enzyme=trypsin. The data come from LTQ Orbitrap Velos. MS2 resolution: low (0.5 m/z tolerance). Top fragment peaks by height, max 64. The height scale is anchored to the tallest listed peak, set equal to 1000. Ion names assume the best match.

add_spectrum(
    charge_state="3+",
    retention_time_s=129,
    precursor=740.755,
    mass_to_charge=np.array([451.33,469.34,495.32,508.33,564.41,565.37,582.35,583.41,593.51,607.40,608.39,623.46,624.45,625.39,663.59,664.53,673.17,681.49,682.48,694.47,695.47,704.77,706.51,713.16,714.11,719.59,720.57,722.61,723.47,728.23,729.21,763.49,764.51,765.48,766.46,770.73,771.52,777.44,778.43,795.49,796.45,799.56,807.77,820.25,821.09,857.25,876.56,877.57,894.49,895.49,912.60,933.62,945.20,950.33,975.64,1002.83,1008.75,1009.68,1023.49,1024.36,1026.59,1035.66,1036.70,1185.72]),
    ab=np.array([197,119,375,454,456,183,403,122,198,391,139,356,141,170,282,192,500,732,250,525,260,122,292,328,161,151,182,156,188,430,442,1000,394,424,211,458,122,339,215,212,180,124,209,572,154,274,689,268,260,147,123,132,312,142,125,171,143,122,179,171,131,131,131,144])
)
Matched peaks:
y4 508.33
y5 +V 607.40
y6 +V 706.51
y7 +G 763.49
y8 +I 876.56
y9 +V 975.64
y11 +PL 1185.72
y11++ 593.51
y15++ 770.73
y16++ +V 820.25
b4 469.34
b5 +I 582.35
b6 +V 681.49
b10 1035.66
b12++ +PL 623.46
b13++ +V 673.17
b16++ +IGV 807.77
b17++ +V 857.25
b19++ +DA 950.33
b4-H2O 451.33
b5-H2O 564.41
b14-H2O++ or b7-H2O 720.57
b5-H2O iso1 565.37
b5 iso1 583.41
y5 iso1 608.39
b6 iso1 682.48
y7 iso1 764.51
y8 iso1 877.57
Best candidate: (+26)-IDLTIVGPEAPLVIGVVDAFR
How sure: 0.70
Runners-up: none found